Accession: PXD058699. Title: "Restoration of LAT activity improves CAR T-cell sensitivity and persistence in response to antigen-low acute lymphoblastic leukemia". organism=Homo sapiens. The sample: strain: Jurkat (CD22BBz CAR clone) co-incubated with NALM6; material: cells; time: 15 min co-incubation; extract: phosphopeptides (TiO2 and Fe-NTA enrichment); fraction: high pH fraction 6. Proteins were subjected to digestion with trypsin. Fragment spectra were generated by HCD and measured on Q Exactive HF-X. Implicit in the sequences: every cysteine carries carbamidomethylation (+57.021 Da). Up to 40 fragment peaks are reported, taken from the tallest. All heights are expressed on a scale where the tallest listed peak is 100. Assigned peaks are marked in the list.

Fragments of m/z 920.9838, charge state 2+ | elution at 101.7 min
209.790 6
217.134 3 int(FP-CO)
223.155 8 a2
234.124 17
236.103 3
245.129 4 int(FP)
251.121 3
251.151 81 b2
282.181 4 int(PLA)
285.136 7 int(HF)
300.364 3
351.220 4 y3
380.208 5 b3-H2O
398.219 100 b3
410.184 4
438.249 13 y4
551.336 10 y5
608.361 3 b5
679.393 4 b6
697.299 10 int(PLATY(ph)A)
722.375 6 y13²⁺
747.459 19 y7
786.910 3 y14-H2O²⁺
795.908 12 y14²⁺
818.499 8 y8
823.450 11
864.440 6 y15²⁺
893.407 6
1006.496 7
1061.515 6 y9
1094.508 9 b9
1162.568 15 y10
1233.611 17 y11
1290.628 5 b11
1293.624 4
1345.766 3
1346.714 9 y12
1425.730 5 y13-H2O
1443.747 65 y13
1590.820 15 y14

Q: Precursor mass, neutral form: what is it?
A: 1839.953 Da [(m/z − 1.00728) × 2].

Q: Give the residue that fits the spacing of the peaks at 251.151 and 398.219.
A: Gap: 147.068 | Match: phenylalanine (F) | Residue mass: 147.068

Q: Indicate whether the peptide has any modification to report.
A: Yes: phosphorylation on Y8 and a SILAC label on K16.

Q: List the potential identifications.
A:
1. IHFPLATY(ph)APVISAEK(+4): 99%